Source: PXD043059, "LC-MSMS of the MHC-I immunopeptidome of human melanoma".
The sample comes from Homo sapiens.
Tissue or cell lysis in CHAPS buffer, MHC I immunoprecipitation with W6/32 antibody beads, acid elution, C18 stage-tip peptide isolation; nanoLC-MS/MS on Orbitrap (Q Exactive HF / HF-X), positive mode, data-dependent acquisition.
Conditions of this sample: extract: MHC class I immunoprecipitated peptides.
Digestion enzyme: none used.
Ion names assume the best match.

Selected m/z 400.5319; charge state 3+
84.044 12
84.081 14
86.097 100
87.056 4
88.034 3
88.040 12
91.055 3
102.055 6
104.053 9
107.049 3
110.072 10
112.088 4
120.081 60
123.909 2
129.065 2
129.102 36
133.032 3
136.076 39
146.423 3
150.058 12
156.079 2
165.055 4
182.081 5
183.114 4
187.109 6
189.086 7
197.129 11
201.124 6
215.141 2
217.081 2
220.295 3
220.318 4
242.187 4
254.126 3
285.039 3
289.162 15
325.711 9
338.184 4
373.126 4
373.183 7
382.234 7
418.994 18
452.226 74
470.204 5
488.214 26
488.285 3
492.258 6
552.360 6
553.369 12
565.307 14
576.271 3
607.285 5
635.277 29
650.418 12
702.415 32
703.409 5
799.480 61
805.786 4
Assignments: 86.097 (imm(L/I)), 87.056 (imm(N)), 88.040 (a1+), 112.088 (imm(R-NH3)), 120.081 (imm(F)), 136.076 (imm(Y)), 182.081 (y1+), 189.086 (a2+), 217.081 (b2+), 338.184 (y2+), 373.183 (b3+), 452.226 (y3+), 470.204 (b4-H2O+), 488.214 (b4+), 492.258 (y7++), 565.307 (y4+), 607.285 (a5+), 635.277 (b5+)
Peptide matches:
1. DTRDFLNRY, 99%
Molecular formula: C52H78N16O17; Calculated mass: 1198.5731 Da; Mass error: +0.7 ppm; Protein match: Tripartite motif-containing protein 26 (TRIM26, Q12899); Position in protein: 256-264; Taxon: Homo sapiens; Neutral mass: 1198.574 Da; Order taken from the database: D1-T2